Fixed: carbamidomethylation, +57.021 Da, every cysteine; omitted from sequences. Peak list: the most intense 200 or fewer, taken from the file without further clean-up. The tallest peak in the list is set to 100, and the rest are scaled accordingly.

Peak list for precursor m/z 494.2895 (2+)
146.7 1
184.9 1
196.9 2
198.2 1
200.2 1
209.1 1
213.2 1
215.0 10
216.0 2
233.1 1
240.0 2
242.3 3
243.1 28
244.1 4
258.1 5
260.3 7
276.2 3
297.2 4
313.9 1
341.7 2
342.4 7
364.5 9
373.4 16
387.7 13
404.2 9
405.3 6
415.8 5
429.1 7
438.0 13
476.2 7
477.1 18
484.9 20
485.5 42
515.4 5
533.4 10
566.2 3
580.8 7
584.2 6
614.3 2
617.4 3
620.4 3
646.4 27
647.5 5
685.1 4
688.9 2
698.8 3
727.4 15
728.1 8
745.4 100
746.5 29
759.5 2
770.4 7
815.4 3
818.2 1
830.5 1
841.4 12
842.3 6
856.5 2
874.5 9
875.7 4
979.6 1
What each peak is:
- 276.2: y2
- 404.2: y3
- 533.4: y4
- 646.4: y5
- 745.4: y6
- 373.4: y6(2+)
- 874.5: y7
- 438.0: y7(2+)
- 243.1: b2
- 584.2: b5
- 841.4: b7
- 515.4: y4-H2O
- 727.4: y6-H2O
- 856.5: y7-H2O
- 566.2: b5-H2O
- 215.0: a2
- 485.5: parent-H2O(2+)
- 647.5: y5 iso1
- 746.5: y6 iso1
- 842.3: b7 iso1
- 875.7: y7 iso1
Putative IDs:
1. IEVLEKEK | firm
Modified residues: none
Chemical formula: C44H78N10O15
Matched intensity: 66%
Bond coverage: 7 of 7
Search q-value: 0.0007
Protein match: Thyroid receptor-interacting protein 11 (TRIP11, Q15643)
Residues: 424-431
Precursor neutral mass: 986.564 Da

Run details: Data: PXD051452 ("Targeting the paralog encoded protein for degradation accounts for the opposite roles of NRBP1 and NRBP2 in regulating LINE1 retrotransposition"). The analysed material came from Homo sapiens. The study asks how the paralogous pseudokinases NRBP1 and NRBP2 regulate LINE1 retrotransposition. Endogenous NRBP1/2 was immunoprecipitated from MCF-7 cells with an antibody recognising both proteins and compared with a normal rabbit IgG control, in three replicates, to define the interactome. Sample details: strain: MCF-7; material: cells; extract: immunoprecipitate, in-gel trypsin digest. The proteins underwent trypsin digestion. Fragment tolerance: 0.5 m/z.